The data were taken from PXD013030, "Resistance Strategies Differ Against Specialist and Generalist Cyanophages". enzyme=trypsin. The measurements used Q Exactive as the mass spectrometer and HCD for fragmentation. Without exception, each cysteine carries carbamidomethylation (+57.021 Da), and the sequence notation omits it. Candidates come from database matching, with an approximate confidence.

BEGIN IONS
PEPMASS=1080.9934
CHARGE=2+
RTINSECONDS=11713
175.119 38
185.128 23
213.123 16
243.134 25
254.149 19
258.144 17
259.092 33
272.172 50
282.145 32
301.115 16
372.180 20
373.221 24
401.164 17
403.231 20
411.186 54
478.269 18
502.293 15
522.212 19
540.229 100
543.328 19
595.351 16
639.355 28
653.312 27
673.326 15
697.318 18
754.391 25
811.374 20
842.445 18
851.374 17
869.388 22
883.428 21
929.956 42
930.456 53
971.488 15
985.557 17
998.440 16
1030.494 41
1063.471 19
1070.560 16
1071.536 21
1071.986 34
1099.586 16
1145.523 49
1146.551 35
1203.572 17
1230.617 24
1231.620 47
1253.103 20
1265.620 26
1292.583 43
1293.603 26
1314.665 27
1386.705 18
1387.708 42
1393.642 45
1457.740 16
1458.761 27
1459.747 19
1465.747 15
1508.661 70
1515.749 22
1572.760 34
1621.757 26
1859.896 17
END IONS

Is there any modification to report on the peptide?
Yes, the peptide bears cyclisation to pyroglutamate on the N-terminus.

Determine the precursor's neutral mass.
2159.972 Da, found by subtracting 1.00728 from the m/z and multiplying the difference by 2.

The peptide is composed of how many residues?
18 residues in total.

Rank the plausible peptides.
(pyro)-QGLEELDTFDFEDHVQQK
Probability correct: 99%

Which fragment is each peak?
540.229 -> b5; 1508.661 -> y12; 411.186 -> b4; 1145.523 -> y9; 1393.642 -> y11; 1292.583 -> y10; 1030.494 -> y8; 1071.986 -> p-H2O^2; 259.092 -> EE internal; 282.145 -> b3; 639.355 -> y5; 653.312 -> b6; 1621.757 -> y13; 754.391 -> y6; 243.134 -> LE internal; 869.388 -> b8; 883.428 -> y7; 811.374 -> y13^2; 403.231 -> y3; 254.149 -> a3; 522.212 -> b5-H2O; 697.318 -> y11^2; 851.374 -> b8-H2O; 258.144 -> y2-NH3; 998.440 -> b9-H2O; 502.293 -> y4

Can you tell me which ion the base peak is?
The signal at m/z 540.229 is annotated b5: the first 5 residues (QGLEE), charge 1+.

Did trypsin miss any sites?
No.

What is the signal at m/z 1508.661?
Identity of m/z 1508.661: y12 - the last 12 residues (DTFDFEDHVQQK), charge 1+.